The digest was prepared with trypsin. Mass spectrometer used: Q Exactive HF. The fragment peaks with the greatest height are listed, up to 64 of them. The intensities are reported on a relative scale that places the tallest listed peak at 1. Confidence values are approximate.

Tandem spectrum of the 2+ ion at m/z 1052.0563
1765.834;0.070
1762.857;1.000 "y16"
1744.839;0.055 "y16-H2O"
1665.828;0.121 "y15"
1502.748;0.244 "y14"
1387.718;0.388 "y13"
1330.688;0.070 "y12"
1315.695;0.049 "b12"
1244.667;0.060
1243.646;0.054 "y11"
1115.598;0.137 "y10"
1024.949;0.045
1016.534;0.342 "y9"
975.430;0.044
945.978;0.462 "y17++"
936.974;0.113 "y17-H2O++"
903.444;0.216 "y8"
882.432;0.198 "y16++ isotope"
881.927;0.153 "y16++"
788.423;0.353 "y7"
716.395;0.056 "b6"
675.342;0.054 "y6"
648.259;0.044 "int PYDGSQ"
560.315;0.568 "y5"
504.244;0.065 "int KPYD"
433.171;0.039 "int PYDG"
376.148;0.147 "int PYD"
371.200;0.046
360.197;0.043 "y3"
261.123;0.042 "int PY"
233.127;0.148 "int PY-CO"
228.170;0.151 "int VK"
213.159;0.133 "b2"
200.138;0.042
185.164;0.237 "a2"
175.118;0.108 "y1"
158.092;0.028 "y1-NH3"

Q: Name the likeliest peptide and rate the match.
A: IVKPYDGSQVLDLDSINAR - firm